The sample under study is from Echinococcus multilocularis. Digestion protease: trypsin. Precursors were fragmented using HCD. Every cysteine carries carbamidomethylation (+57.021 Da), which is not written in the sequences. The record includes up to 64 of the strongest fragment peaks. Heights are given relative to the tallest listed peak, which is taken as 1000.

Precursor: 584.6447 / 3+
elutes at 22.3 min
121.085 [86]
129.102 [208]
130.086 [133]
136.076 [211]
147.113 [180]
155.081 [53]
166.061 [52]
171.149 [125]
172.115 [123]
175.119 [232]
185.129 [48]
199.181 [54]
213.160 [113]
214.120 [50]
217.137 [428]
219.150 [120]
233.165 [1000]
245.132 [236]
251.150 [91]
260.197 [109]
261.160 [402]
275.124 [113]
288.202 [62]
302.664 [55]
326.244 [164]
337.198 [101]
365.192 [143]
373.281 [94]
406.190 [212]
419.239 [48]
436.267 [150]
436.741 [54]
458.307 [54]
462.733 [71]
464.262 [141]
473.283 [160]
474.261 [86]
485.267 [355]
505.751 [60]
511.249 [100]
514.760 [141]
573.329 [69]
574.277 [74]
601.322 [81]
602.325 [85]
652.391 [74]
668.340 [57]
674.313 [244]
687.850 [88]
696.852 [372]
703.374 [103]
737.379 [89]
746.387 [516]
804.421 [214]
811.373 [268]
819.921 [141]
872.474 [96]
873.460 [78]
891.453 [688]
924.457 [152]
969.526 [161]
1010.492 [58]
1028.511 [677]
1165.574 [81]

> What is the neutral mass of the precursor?
Using (m/z − 1.00728) × 3, the mass is 1750.912 Da.

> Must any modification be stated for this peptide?
No modifications to list.

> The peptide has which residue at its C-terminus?
Arginine [R].

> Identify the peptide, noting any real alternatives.
1. LFVGGLHHSTTEGQLR (very high, 99%)

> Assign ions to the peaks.
233.165 -> a2; 891.453 -> y8; 1028.511 -> y9; 746.387 -> y14++; 261.160 -> b2; 696.852 -> y13++; 175.119 -> y1; 804.421 -> y7; 473.283 -> y4; 365.192 -> int(GGLH); 514.760 -> y9++; 819.921 -> y15++; 275.124 -> int(HH); 703.374 -> y6; 251.150 -> int(LH); 737.379 -> y14-H2O++; 687.850 -> y13-H2O++; 602.325 -> y5; 1165.574 -> y10; 288.202 -> y2; 505.751 -> y9-H2O++; 1010.492 -> y9-H2O; 668.340 -> y12++; 214.120 -> int(VGG)
Probable co-eluting peptide: MLIHYNSYK (2+, m/z 584.79): 147.113 -> y1; 245.132 -> b2; 511.249 -> y4; 674.313 -> y5; 811.373 -> y6; 924.457 -> y7